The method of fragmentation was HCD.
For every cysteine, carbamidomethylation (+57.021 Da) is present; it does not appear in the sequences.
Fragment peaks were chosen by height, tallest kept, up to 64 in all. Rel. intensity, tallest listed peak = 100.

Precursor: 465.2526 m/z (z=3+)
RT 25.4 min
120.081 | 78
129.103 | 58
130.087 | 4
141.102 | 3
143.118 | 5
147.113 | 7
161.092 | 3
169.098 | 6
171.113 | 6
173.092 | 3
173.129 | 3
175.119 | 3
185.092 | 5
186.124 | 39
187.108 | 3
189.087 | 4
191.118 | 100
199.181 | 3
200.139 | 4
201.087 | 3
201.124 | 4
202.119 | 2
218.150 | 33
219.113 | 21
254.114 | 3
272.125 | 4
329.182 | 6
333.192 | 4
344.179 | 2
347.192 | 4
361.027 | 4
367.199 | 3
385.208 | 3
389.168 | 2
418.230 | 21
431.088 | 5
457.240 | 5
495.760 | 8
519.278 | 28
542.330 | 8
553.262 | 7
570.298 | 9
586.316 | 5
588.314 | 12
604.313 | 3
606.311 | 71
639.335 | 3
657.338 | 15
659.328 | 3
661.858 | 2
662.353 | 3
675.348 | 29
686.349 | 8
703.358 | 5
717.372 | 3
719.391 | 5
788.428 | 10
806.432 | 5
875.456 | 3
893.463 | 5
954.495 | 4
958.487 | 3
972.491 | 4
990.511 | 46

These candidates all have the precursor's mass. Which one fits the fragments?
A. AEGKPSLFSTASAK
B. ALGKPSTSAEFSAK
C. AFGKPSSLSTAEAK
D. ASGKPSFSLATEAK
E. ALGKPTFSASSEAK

AFGKPSSLSTAEAK, candidate C.

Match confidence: 0.90
Marked peaks: [(191.118, "a2+"), (120.081, "F immonium"), (606.311, "y6+"), (129.103, "y1-H2O+"), (990.511, "y10+"), (186.124, "int. GK"), (218.150, "y2+"), (675.348, "b7+"), (519.278, "y5+"), (219.113, "b2+"), (418.230, "y4+"), (657.338, "b7-H2O+"), (588.314, "b6+"), (788.428, "b8+"), (495.760, "y10++"), (147.113, "y1+"), (329.182, "y3-H2O+"), (719.391, "y7+"), (185.092, "int. PS"), (893.463, "y9+"), (806.432, "y8+"), (333.192, "int. FGK"), (200.139, "y2-H2O+"), (347.192, "y3+"), (201.124, "y2-NH3+"), (130.087, "y1-NH3+"), (189.087, "int. ST"), (272.125, "int. PSS"), (385.208, "int. PSSL"), (201.087, "int. AE"), (173.092, "int. TA"), (161.092, "int. ST-CO"), (875.456, "b9+"), (254.114, "int. PSS-H2O"), (661.858, "y13++"), (389.168, "int. STAE")]